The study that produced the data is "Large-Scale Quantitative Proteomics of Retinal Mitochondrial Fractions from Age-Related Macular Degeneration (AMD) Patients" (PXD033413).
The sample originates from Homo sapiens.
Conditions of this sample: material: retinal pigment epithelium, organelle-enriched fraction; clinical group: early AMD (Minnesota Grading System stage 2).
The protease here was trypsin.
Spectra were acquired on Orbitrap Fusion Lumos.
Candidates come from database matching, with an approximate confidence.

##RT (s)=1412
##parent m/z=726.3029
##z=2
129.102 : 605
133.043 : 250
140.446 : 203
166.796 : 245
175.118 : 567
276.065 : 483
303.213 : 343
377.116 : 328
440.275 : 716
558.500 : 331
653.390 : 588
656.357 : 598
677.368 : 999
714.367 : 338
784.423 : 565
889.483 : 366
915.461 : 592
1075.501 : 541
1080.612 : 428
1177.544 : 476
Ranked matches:
- C[Carbamidomethyl]DTC[Carbamidomethyl]MMNVHKR | 99%
Theoretical neutral mass: 1450.5938 Da
Precursor mass error: -1.7 ppm
Backbone bonds with an ion: 8 of 10
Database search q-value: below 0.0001
Protein's organism: Homo sapiens
Residues the ladder does not order: C1-D2, N7-V8
Explained peaks: y3 (440.275); y7 (915.461); y5 (653.390); y1 (175.118); y6 (784.423); y8 (1075.501); b2 (276.065); y2 (303.213); b3 (377.116); a1 (133.043)